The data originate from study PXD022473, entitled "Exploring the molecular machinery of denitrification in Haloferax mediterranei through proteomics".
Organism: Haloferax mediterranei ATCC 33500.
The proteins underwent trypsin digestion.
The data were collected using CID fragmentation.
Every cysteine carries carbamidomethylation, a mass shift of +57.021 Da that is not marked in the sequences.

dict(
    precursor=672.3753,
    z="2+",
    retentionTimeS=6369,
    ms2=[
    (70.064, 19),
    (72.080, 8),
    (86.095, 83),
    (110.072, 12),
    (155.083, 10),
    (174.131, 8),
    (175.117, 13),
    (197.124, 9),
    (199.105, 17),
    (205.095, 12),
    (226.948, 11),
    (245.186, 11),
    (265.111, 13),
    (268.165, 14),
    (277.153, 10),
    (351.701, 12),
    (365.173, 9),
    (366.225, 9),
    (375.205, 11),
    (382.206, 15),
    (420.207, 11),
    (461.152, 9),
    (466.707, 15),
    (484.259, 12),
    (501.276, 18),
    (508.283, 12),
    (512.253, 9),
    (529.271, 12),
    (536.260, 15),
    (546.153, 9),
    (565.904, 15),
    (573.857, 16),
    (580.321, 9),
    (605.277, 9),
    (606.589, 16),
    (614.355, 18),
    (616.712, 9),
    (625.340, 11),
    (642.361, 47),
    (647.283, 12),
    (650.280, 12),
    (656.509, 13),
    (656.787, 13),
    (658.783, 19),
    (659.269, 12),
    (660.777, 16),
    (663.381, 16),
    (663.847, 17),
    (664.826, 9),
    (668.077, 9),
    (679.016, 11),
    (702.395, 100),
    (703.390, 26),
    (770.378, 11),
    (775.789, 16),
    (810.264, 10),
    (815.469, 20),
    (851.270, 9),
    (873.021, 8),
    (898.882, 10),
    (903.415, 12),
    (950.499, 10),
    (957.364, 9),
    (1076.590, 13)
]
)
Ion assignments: 70.064 is imm P, 72.080 is imm V, 86.095 is imm L/I, 155.083 is b2, 175.117 is y1, 268.165 is b3, 351.701 is y6(2+), 375.205 is internal-INF, 382.206 is b4, 508.283 is y4, 512.253 is b5-17, 529.271 is b5, 625.340 is b6-17, 642.361 is b6, 663.381 is p-18(2+), 702.395 is y6, 815.469 is y7, 1076.590 is y9
Best match: PGINFIPPFVSR, probability 0.99
Calculated monoisotopic mass: 1342.7398 Da
Matched intensity: 43%
Protein's organism: Haloferax mediterranei
Termini: one end was not made by the enzyme
Stretches of unproven order: P1-G2, F9-S11